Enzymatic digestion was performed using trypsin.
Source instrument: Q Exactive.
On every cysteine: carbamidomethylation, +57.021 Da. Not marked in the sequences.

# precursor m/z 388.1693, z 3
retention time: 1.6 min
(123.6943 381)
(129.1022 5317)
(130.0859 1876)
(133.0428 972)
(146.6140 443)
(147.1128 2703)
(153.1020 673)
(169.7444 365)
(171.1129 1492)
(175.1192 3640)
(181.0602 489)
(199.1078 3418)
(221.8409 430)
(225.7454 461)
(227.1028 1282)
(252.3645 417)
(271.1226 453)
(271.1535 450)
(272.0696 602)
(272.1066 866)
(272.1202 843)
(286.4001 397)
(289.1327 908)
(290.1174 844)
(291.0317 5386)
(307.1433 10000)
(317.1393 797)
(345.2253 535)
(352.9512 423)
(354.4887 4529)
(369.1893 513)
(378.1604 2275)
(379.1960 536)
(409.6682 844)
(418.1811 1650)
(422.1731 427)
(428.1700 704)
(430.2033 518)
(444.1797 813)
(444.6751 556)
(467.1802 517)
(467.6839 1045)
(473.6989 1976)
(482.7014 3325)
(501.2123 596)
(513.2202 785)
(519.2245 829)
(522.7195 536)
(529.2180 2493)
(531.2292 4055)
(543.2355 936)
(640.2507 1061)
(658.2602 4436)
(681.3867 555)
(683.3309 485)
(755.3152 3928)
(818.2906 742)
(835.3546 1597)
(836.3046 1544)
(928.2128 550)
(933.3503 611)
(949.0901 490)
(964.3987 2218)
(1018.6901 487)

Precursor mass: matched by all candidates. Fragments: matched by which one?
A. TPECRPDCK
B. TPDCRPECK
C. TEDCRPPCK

A

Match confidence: 99%
Annotated peaks: y1-H2O = 129.1022, y1-NH3 = 130.0859, imm C(cam) = 133.0428, y1 = 147.1128, a2 = 171.1129, b2 = 199.1078, y2-H2O = 289.1327, y2-NH3 = 290.1174, y2 = 307.1433, y8 3+ = 354.4887, int RPD = 369.1893, y6-NH3 2+ = 409.6682, y6 2+ = 418.1811, y3 = 422.1731, y7-H2O 2+ = 473.6989, y7 2+ = 482.7014, y4-H2O = 501.2123, y4 = 519.2245, y8-NH3 2+ = 522.7195, int CRPD = 529.2180, y8 2+ = 531.2292, int PECR = 543.2355, int PECRPD = 755.3152, y6 = 835.3546, y7 = 964.3987